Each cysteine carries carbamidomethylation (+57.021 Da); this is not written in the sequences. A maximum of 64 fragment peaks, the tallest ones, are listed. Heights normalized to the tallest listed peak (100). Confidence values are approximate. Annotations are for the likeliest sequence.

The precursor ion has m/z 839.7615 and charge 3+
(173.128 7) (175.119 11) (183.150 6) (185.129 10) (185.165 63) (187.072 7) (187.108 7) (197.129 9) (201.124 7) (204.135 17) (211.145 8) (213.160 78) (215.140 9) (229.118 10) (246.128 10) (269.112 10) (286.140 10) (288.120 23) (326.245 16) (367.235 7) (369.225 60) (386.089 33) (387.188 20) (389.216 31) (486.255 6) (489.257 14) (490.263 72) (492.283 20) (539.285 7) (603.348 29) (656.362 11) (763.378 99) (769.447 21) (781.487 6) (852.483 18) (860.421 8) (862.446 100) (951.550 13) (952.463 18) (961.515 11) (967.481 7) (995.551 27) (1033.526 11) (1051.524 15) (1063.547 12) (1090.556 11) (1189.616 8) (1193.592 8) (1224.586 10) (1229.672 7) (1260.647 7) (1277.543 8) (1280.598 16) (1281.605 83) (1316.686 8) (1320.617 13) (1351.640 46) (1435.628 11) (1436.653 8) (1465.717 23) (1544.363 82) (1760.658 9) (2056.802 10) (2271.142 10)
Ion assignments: 204.135 [y2]; 389.216 [y4]; 490.263 [y5]; 603.348 [y6]; 763.378 [y7]; 862.446 [y8]; 961.515 [y9]; 1090.556 [y10]; 1320.617 [y12]; 1435.628 [y13]; 288.120 [b3]; 387.188 [b4]; 486.255 [b5]; 656.362 [b7]; 769.447 [b8]; 187.108 [y2-NH3]; 852.483 [b9-H2O]; 951.550 [b10-H2O]; 286.140 [GEV internal]
Peptide call: TGEVVGLLTVLDDDEVVCITGQGK
Conf.: 99%
Formula: C107H181N27O40S
Monoisotopic mass: 2516.2680 Da
Cleavages seen: 15 of 23
Measured neutral mass: 2516.263 Da
Order taken from the database: T1-E3, G6-L7, T9-L11, G21-Q22, G23-K24
Apparently also in the isolation window: VIIAGGDVDTFEEAIK, 2+, precursor 838.94. Ions: 213.160 [b2]; 326.245 [b3]; 952.463 [y8]; 1280.598 [y12]; 1351.640 [y13]

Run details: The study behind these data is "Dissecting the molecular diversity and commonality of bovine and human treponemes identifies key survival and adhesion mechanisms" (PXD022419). Sample conditions: organism: Treponema phagedenis; material: cell pellet. The peptides result from digestion with trypsin. Mass spectrometer used: Q Exactive.